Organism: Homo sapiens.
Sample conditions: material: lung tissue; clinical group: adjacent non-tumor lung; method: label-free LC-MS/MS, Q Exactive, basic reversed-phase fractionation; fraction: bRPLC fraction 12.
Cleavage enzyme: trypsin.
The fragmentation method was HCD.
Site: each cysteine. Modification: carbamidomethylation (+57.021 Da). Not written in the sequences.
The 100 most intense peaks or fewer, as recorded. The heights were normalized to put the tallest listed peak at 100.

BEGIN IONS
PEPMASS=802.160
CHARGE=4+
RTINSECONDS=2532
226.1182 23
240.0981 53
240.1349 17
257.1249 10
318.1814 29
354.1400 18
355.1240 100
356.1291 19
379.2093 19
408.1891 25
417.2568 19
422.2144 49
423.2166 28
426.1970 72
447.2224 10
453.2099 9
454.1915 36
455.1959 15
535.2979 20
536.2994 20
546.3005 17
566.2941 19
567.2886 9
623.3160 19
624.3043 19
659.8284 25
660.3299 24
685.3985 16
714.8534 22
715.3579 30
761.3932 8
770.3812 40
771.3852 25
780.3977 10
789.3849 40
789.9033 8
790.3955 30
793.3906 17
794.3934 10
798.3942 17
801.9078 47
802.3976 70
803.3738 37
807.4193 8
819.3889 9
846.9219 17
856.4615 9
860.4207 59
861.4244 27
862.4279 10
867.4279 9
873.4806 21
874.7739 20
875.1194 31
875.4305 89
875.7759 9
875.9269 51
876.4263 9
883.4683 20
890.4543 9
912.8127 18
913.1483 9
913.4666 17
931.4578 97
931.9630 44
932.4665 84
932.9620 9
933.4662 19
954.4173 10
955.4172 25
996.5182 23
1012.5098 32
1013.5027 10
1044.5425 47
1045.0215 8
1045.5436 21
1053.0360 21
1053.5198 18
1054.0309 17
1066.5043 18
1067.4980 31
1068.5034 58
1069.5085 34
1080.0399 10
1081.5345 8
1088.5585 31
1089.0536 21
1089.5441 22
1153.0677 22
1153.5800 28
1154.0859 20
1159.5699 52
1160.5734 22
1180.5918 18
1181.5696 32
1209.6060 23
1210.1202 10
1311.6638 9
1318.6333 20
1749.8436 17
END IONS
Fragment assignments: y3 +NRK 417.2568, y4 +E 546.3005, y6 +NE 789.3849, y7 +A 860.4207, y8 +A 931.4578, y9 +I 1044.5425, y10 +D 1159.5699, y14^2+ 846.9219, y15 +G 1749.8436, y15^2+ 875.4305, y18^2+ +NKI 1053.0360, y19^2+ +A 1088.5585, y20^2+ +E 1153.0677, y21^2+ +L 1209.6060, y23^2+ +GF 1311.6638, y23^3+ 874.7739, b2 +QQ 257.1249, y8-18 913.4666, y19-17^2+ 1080.0399, b2-17 240.0981, b3-18 354.1400, b3-17 355.1240, b4-18 453.2099, b4-17 454.1915, b5-18 566.2941, b5-17 567.2886, b6-18 623.3160, b6-17 624.3043, b7-18 770.3812, b8-18 883.4683, b9-18 1012.5098, LGF internal 318.1814, GFLE internal 447.2224, b3-17 13C 356.1291, b4-17 13C 455.1959, b7-18 13C 771.3852, y6 13C 790.3955, y7 13C 861.4244, y7 13C2 862.4279, y15^2+ 13C 875.9269, y15^2+ 13C2 876.4263, y8 13C 932.4665, y8 13C2 933.4662, y9 13C 1045.5436, y19^2+ 13C 1089.0536, y10 13C 1160.5734
Assignment: QQDVLGFLEANKIGFEEKDIAANEENRK
Chance of being right: 99%
Elemental formula: C139H221N39O48 | Explained intensity: 53% | Backbone bonds with an ion: 15 of 27 | Species: Homo sapiens